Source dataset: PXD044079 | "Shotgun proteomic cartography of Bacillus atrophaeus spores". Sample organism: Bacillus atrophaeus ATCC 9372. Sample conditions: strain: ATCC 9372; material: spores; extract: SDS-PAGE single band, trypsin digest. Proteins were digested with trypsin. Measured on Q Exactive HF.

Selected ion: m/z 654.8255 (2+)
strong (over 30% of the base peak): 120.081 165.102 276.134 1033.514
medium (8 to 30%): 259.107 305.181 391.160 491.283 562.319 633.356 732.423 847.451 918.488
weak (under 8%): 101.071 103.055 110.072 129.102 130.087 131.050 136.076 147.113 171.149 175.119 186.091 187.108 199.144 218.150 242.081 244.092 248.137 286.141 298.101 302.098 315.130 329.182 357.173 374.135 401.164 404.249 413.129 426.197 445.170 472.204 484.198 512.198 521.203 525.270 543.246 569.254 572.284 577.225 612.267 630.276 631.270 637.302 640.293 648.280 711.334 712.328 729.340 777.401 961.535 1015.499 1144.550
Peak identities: immonium Q 101.071; immonium F 120.081; y1-H2O 129.102; y1-NH3 130.087; y1 147.113; SV internal 187.108; y2 218.150; QD internal 244.092; a2 248.137; b2-NH3 259.107; b2 276.134; ADV internal 286.141; DAD internal 302.098; y3 305.181; QDA internal 315.130; VAAS internal 329.182; ADVA internal 357.173; b3-NH3 374.135; b3 391.160; DADV internal 401.164; y4 404.249; b4-NH3 445.170; y5 491.283; y6 562.319; y12-H2O++ 572.284; b5 577.225; y7 633.356; y8 732.423; y9 847.451; y10 918.488; y11-H2O 1015.499; y11 1033.514; y12-NH3 1144.550
Best match: FQDADVAASVSAK
Confidence: secure, 99%
Other candidates: none
Elemental formula: C56H89N15O21; Calculated mass: 1307.6357 Da; Mass error: +0.5 ppm; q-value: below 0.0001; Protein match: DUF3231 family protein (BATR1942_00400, A0ABN3Z5Q1); Location: 97-109; Observed mass: 1307.636 Da